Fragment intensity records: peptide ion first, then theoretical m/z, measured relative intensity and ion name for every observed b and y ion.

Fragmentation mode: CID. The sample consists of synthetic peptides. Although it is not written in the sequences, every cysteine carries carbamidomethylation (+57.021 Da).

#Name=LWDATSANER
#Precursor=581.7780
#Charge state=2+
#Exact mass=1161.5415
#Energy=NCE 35
• 175.119 12 (y1)
• 300.171 329 (b2)
• 304.162 22 (y2)
• 339.164 3 (y6^2)
• 415.198 204 (b3)
• 418.204 92 (y3)
• 432.196 2 (y8^2)
• 486.235 124 (b4)
• 489.242 130 (y4)
• 525.236 96 (y9^2)
• 576.274 240 (y5)
• 587.282 16 (b5)
• 674.314 38 (b6)
• 677.321 331 (y6)
• 745.352 33 (b7)
• 748.358 248 (y7)
• 859.394 9 (b8)
• 863.385 1000 (y8)
• 988.437 9 (b9)
• 1049.465 19 (y9)
$$$$

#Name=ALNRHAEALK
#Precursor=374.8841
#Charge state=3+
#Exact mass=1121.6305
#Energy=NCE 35
• 147.113 144 (y1)
• 166.121 2 (y3^2)
• 185.128 46 (b2)
• 228.140 32 (b4^2)
• 230.642 20 (y4^2)
• 260.197 42 (y2)
• 266.160 29 (y5^2)
• 296.669 868 (b5^2)
• 299.171 36 (b3)
• 331.234 181 (y3)
• 332.188 257 (b6^2)
• 334.690 80 (y6^2)
• 396.709 272 (b7^2)
• 412.741 88 (y7^2)
• 432.228 1000 (b8^2)
• 455.272 102 (b4)
• 460.277 208 (y4)
• 469.762 900 (y8^2)
• 488.770 296 (b9^2)
• 526.304 142 (y9^2)
• 531.314 251 (y5)
• 592.331 82 (b5)
• 663.369 9 (b6)
• 668.373 7 (y6)
• 792.411 47 (b7)
• 863.448 17 (b8)
$$$$

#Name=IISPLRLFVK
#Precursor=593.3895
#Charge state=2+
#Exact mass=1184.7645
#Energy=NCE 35
• 227.175 107 (b2)
• 246.181 46 (y2)
• 314.207 66 (b3)
• 340.726 1 (b6^2)
• 388.263 4 (y6^2)
• 393.250 40 (y3)
• 397.268 1 (b7^2)
• 411.260 3 (b4)
• 436.789 204 (y7^2)
• 470.803 24 (b8^2)
• 480.305 1000 (y8^2)
• 506.334 54 (y4)
• 520.337 9 (b9^2)
• 524.344 5 (b5)
• 536.847 182 (y9^2)
• 662.435 20 (y5)
• 680.445 40 (b6)
• 775.519 15 (y6)
• 793.529 26 (b7)
• 872.572 330 (y7)
• 940.598 144 (b8)
• 959.604 743 (y8)
• 1039.666 269 (b9)
• 1072.688 28 (y9)
$$$$

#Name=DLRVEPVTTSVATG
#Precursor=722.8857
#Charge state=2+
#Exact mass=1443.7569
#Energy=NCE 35
• 229.118 1 (b2)
• 248.124 19 (y3)
• 347.193 10 (y4)
• 385.219 8 (b3)
• 405.229 1 (b7^2)
• 434.225 19 (y5)
• 484.288 16 (b4)
• 506.277 3 (b9^2)
• 535.272 27 (y6)
• 549.793 16 (b10^2)
• 599.327 59 (b11^2)
• 613.330 109 (b5)
• 634.846 597 (b12^2)
• 636.320 89 (y7)
• 665.372 24 (y13^2)
• 685.370 1000 (b13^2)
• 710.383 12 (b6)
• 735.388 2 (y8)
• 809.452 78 (b7)
• 832.441 82 (y9)
• 910.499 58 (b8)
• 961.484 9 (y10)
• 1011.547 65 (b9)
• 1060.552 11 (y11)
• 1098.579 39 (b10)
• 1197.647 142 (b11)
• 1216.653 1 (y12)
• 1268.684 65 (b12)
$$$$

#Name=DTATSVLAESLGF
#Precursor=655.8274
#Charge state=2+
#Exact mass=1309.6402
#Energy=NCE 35
• 223.108 74 (y2)
• 288.119 36 (b3)
• 336.192 16 (y3)
• 389.167 72 (b4)
• 423.224 579 (y4)
• 476.199 71 (b5)
• 552.266 457 (y5)
• 575.267 540 (b6)
• 623.304 828 (y6)
• 688.351 480 (b7)
• 736.388 1000 (y7)
• 759.388 413 (b8)
• 835.456 104 (y8)
• 888.431 805 (b9)
• 922.488 64 (y9)
• 1023.536 13 (y10)
• 1088.547 292 (b11)
• 1145.568 289 (b12)
$$$$

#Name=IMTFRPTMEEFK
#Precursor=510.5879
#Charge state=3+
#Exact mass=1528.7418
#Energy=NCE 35
• 147.113 2 (y1)
• 212.116 2 (y3^2)
• 245.132 82 (b2)
• 294.181 54 (y2)
• 325.178 7 (b5^2)
• 342.157 3 (y5^2)
• 346.180 9 (b3)
• 423.224 38 (y3)
• 424.228 5 (b7^2)
• 441.207 5 (y7^2)
• 489.749 9 (b8^2)
• 493.248 69 (b4)
• 519.258 10 (y8^2)
• 552.266 3 (y4)
• 554.270 1 (b9^2)
• 592.792 59 (y9^2)
• 618.791 16 (b10^2)
• 643.316 1000 (y10^2)
• 649.349 5 (b5)
• 683.307 5 (y5)
• 692.325 4 (b11^2)
• 708.836 137 (y11^2)
• 746.402 2 (b6)
• 784.355 1 (y6)
• 847.449 1 (b7)
• 881.407 3 (y7)
• 978.490 1 (b8)
• 1107.533 1 (b9)
$$$$

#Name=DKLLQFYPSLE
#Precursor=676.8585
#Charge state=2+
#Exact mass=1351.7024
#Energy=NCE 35
• 244.129 13 (b2)
• 261.145 62 (y2)
• 348.177 20 (y3)
• 357.213 21 (b3)
• 373.216 2 (b6^2)
• 445.229 891 (y4)
• 454.747 6 (b7^2)
• 470.297 182 (b4)
• 503.274 9 (b8^2)
• 546.790 19 (b9^2)
• 598.356 193 (b5)
• 603.332 187 (b10^2)
• 608.293 616 (y5)
• 745.424 576 (b6)
• 755.361 212 (y6)
• 883.420 218 (y7)
• 908.488 1000 (b7)
• 996.504 42 (y8)
• 1005.540 24 (b8)
• 1092.572 85 (b9)
• 1109.588 59 (y9)
• 1205.656 139 (b10)
$$$$

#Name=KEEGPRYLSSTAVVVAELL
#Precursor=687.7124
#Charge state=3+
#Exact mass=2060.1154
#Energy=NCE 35
• 245.186 21 (y2)
• 258.145 1 (b2)
• 349.185 1 (b6^2)
• 374.229 7 (y3)
• 387.187 1 (b3)
• 444.209 6 (b4)
• 445.266 13 (y4)
• 487.259 4 (b8^2)
• 530.775 8 (b9^2)
• 541.262 4 (b5)
• 544.334 25 (y5)
• 574.291 12 (b10^2)
• 624.815 14 (b11^2)
• 643.403 34 (y6)
• 660.333 35 (b12^2)
• 697.363 2 (b6)
• 709.867 57 (b13^2)
• 742.471 7 (y7)
• 759.402 119 (b14^2)
• 808.936 184 (b15^2)
• 809.464 184 (y15^2)
• 813.508 6 (y8)
• 844.454 105 (b16^2)
• 860.426 7 (b7)
• 902.496 11 (y17^2)
• 908.976 1000 (b17^2)
• 914.556 7 (y9)
• 965.518 331 (b18^2)
• 973.510 5 (b8)
• 1001.588 2 (y10)
• 1060.542 1 (b9)
• 1088.620 2 (y11)
• 1147.574 3 (b10)
• 1201.704 1 (y12)
• 1248.622 1 (b11)
• 1418.727 1 (b13)
• 1674.943 1 (y16)
$$$$

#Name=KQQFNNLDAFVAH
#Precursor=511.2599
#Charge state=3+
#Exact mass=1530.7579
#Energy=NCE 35
• 156.077 162 (y1)
• 193.113 4 (b3^2)
• 227.114 82 (y2)
• 237.129 32 (y4^2)
• 257.161 26 (b2)
• 272.648 48 (y5^2)
• 323.669 48 (b5^2)
• 326.182 152 (y3)
• 330.161 58 (y6^2)
• 380.690 169 (b6^2)
• 385.219 84 (b3)
• 386.703 74 (y7^2)
• 437.233 1000 (b7^2)
• 443.725 145 (y8^2)
• 473.251 340 (y4)
• 494.746 600 (b8^2)
• 530.265 211 (b9^2)
• 532.288 55 (b4)
• 544.288 273 (y5)
• 574.280 69 (y10^2)
• 603.799 89 (b10^2)
• 638.309 65 (y11^2)
• 646.331 184 (b5)
• 653.333 92 (b11^2)
• 659.315 940 (y6)
• 688.852 197 (b12^2)
• 702.339 175 (y12^2)
• 760.374 162 (b6)
• 772.399 41 (y7)
• 873.458 32 (b7)
• 886.442 19 (y8)
• 988.485 6 (b8)
• 1059.522 3 (b9)
• 1147.553 1 (y10)
$$$$